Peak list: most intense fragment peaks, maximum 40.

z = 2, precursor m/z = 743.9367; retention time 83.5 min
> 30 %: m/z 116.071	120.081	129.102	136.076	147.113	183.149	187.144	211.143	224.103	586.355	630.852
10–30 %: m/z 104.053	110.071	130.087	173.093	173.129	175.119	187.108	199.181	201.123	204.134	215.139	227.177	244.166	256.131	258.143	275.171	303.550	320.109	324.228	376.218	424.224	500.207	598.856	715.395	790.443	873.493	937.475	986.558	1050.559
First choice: ILPLLM(ox)GFPLTAGK
P(correct): 99%
Runners-up: none in contention
Mods: oxidation on M6
Calculated mass: 1485.8629 Da
Mass error: -2.7 ppm
Species: Bos taurus
Precursor neutral mass: 1485.859 Da
Termini: one end was not made by the enzyme
Ions assigned: 104.053 -> immonium M | 120.081 -> immonium F | 129.102 -> y1-18 | 130.087 -> y1-17 | 147.113 -> y1 | 173.093 -> int TA | 183.149 -> int LP-28 | 187.108 -> y2-17 | 187.144 -> int LT-28 | 199.181 -> a2 | 204.134 -> y2 | 211.143 -> int LP | 215.139 -> int LT | 227.177 -> b2 | 258.143 -> y3-17 | 275.171 -> y3 | 324.228 -> b3 | 376.218 -> y4 | 586.355 -> y6 | 598.856 -> y12-64^2 | 630.852 -> y12^2 | 790.443 -> y8 | 937.475 -> y9 | 986.558 -> y10-64 | 1050.559 -> y10

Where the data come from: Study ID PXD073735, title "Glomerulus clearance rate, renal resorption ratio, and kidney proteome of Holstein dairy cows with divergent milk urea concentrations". The specimen is from Bos taurus. The sample: strain: German Holstein; material: kidney cortex and medulla; medium: total mixed ration, 15% crude protein. Enzymatic digestion was performed using trypsin. Note that the instrument was Q Exactive HF.